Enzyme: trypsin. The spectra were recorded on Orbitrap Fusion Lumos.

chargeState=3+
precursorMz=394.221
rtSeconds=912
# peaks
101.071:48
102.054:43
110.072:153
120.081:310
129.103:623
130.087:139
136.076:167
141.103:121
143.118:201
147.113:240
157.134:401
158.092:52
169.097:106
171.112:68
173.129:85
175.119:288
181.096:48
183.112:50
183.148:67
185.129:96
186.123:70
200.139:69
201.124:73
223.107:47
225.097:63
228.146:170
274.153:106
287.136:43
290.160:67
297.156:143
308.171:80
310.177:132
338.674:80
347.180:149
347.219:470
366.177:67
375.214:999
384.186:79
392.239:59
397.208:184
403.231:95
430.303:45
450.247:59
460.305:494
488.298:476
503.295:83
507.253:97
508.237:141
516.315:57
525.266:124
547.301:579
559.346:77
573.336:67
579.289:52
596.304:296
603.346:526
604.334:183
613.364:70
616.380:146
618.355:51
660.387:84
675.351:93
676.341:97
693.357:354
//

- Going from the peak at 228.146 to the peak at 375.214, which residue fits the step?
  The match is phenylalanine (F): gap 147.068, residue mass 147.068.

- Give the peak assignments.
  [(147.113, "y1 +K"), (310.177, "y2 +Y"), (397.208, "y3 +S"), (525.266, "y4 +Q"), (596.304, "y5 +A"), (693.357, "y6 +P"), (347.180, "y6++"), (228.146, "b2 +RA"), (375.214, "b3 +F"), (488.298, "b4 +I"), (129.103, "y1-H2O"), (130.087, "y1-NH3"), (507.253, "y4-H2O"), (508.237, "y4-NH3"), (675.351, "y6-H2O"), (347.219, "a3"), (460.305, "a4"), (141.103, "int PA-CO"), (169.097, "int PA"), (287.136, "int AQS"), (297.156, "int PAQ"), (384.186, "int PAQS"), (101.071, "immonium Q"), (120.081, "immonium F"), (136.076, "immonium Y")]

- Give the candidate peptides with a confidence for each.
  - RAFIPAQSYK: almost certain

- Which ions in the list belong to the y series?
  y1, y2, y3, y4, y5 and y6.